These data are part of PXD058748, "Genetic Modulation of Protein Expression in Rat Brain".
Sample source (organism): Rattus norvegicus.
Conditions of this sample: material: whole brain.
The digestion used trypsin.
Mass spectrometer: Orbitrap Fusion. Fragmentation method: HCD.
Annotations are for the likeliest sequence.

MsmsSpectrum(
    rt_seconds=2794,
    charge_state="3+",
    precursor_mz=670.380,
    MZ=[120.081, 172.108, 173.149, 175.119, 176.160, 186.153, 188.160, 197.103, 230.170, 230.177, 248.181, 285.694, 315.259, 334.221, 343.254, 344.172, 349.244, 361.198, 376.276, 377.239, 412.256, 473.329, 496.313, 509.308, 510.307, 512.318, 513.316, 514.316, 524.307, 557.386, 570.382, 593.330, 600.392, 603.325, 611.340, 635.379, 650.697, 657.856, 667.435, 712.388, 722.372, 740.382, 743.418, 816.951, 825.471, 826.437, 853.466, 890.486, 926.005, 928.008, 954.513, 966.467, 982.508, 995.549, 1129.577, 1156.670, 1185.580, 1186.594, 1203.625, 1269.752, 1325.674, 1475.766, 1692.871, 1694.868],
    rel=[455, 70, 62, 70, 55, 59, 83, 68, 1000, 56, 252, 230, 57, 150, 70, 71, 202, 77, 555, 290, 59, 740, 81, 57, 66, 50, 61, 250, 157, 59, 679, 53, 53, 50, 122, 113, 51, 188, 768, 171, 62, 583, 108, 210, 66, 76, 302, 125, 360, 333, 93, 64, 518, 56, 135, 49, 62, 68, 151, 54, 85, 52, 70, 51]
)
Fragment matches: y1 = 376.28, y2 = 473.33, y3 = 570.38, y3 2+ = 285.69, y4 = 667.44, y4 2+ = 334.22, y7 2+ = 514.32, y8 = 1156.67, y9 = 1269.75, y9 2+ = 635.38, y11 2+ = 743.42, y12 2+ = 816.95, b1 = 377.24, b2 = 524.31, b3 = 611.34, b4 = 740.38, b5 = 853.47, b6 = 982.51, b7 = 1129.58, b8 = 1186.59, b3-H2O = 593.33, b4-H2O = 722.37, b9-NH3 = 1325.67, a1 = 349.24, a2 = 496.31, a4 = 712.39, a5 = 825.47, a6 = 954.51, int. FGR = 361.20, imm(F) = 120.08, intact tag = 230.17
Best hit: (+229.16)-FFSELEFGRPPPK(+229.16) [99%]
Modified residues: a TMT 6/10/11-plex tag on the N-terminus and a TMT 6/10/11-plex tag on K13; Explained intensity: 73%; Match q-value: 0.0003; Observed mass: 2008.118 Da